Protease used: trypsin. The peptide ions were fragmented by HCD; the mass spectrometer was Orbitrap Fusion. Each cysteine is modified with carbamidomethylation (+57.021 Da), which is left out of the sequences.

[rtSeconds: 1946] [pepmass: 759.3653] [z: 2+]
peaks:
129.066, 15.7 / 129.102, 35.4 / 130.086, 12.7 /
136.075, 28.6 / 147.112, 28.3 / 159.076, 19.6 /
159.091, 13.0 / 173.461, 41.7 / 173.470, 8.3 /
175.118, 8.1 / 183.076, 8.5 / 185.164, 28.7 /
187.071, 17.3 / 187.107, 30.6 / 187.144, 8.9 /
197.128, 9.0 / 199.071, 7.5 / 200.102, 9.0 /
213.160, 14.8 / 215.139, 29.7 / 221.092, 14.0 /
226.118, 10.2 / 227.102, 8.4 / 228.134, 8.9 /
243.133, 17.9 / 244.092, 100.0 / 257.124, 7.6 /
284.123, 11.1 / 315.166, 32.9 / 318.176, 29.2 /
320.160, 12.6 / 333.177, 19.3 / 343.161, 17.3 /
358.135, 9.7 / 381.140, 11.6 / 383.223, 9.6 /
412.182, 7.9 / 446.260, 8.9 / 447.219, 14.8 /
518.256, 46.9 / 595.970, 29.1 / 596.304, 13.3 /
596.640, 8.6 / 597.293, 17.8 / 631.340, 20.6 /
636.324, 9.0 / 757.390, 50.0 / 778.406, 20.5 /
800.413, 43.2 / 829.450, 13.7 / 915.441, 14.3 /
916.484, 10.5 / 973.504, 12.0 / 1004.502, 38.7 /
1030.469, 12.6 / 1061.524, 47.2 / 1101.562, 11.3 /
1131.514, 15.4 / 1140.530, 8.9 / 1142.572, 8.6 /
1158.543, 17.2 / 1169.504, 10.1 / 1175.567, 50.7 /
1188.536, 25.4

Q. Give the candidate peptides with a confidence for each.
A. GADVNGPEFIAEGNK
Estimated probability: 99%

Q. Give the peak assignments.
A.
m/z 244.092: b3
m/z 1175.567: y11
m/z 1061.524: y10
m/z 518.256: y5
m/z 1004.502: y9
m/z 129.102: y1-H2O
m/z 315.166: a4
m/z 318.176: y3
m/z 147.112: y1
m/z 631.340: y6
m/z 778.406: y7
m/z 343.161: b4
m/z 1158.543: y11-NH3
m/z 129.066: b2
m/z 447.219: y4
m/z 130.086: y1-NH3
m/z 284.123: int. GPE

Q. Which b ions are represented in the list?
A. b2, b3 and b4.

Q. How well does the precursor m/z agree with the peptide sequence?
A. +0.2 ppm, based on a calculated m/z of 759.3652.

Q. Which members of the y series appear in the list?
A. y1, y3, y4, y5, y6, y7, y9, y10 and y11.